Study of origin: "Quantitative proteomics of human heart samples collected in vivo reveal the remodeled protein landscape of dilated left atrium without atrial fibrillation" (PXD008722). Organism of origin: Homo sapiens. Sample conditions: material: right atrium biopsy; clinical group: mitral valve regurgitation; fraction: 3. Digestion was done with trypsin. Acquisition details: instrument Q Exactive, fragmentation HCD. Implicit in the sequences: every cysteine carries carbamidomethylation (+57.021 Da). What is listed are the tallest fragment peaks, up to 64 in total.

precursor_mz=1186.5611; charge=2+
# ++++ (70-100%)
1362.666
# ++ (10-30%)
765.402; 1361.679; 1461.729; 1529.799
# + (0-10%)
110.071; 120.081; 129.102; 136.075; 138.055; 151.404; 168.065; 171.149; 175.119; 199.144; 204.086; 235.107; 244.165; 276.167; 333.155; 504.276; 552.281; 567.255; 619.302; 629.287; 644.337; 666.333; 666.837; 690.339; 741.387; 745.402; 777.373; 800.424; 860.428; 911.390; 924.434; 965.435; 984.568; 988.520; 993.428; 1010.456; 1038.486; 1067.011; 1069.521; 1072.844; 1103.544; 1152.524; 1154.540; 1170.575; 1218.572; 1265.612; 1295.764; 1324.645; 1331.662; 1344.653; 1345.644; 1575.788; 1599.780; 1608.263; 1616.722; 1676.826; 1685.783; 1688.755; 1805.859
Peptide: YAFGQETNVPLNNFSADQ[Deamidated]VTR, probability 0.95
PTMs: deamidation on Q18 | Bond coverage: 16 of 20 | From protein: NADH dehydrogenase [ubiquinone] 1 alpha subcomplex subunit 2 (NDUFA2, O43678) | Residues: 69-89 | Observed mass: 2371.108 Da
Peak identities:
1362.666  y12
1461.729  y13
1010.456  b9
1676.826  y15
175.119  y1
1575.788  y14
1152.524  y10
777.373  y7
1038.486  y9
1345.644  y12-NH3
120.081  imm F
504.276  y4
136.075  imm Y
924.434  y8
993.428  b9-NH3
1069.521  y19^2
1344.653  y12-H2O
235.107  b2
567.255  b5
276.167  y2
690.339  y6
333.155  internal FGQ
911.390  b8
1805.859  y16
1265.612  y11
619.302  y5